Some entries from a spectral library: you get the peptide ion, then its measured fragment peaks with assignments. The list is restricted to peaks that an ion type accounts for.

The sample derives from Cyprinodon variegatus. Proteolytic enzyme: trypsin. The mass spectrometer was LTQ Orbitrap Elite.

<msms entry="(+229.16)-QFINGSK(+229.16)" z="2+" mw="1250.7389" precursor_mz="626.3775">
<mz>230.170 330.234 358.229 376.276 463.308 477.304 505.298 520.329 634.371 732.422 789.445 894.522 1251.745</mz>
<intensity>100 33 55 23 12 13 50 16 24 12 9 18 43</intensity>
<assignment>"cleaved tag" "a1" "b1" "y1" "y2" "a2" "b2" "y3" "y4" "b4" "b5" "y6" "precursor"</assignment>
</msms>
Conf.: near certain

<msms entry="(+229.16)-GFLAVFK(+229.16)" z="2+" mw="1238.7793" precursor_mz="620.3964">
<mz>120.081 230.170 259.198 287.192 376.276 406.265 434.260 519.349 523.343 547.344 618.381 622.413 689.455 693.451 717.446 1239.790</mz>
<intensity>7 100 4 15 25 24 34 11 14 21 44 11 6 10 21 40</intensity>
<assignment>"immonium F" "cleaved tag" "a1" "b1" "y1" "a2" "b2" "a3" "y2" "b3" "b4" "y3" "a5" "y4" "b5" "precursor"</assignment>
</msms>
Conf.: near certain

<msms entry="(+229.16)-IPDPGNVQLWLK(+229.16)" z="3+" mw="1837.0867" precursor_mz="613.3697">
<mz>101.071 159.091 230.170 269.124 315.259 343.254 376.276 481.204 489.360 555.334 675.439 709.409 788.521 795.454 823.450</mz>
<intensity>8 26 40 19 19 38 47 8 35 100 20 29 8 10 58</intensity>
<assignment>"immonium Q" "immonium W" "cleaved tag" "int PGN" "a1" "b1" "y1" "int PDPGN" "y2" "b3" "y3" "b5" "y4" "a6" "b6"</assignment>
</msms>
Conf.: near certain

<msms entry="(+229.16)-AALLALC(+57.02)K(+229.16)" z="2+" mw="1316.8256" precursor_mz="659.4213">
<mz>230.170 273.213 298.213 301.207 372.245 376.275 457.334 485.328 536.306 598.412 649.389 669.449 720.425 782.527 833.512 946.588 1317.832</mz>
<intensity>100 23 8 33 55 17 6 58 25 41 13 40 24 6 14 7 34</intensity>
<assignment>"cleaved tag" "a1" "int ALL" "b1" "b2" "y1" "a3" "b3" "y2" "b4" "y3" "b5" "y4" "b6" "y5" "y6" "precursor"</assignment>
</msms>
Conf.: near certain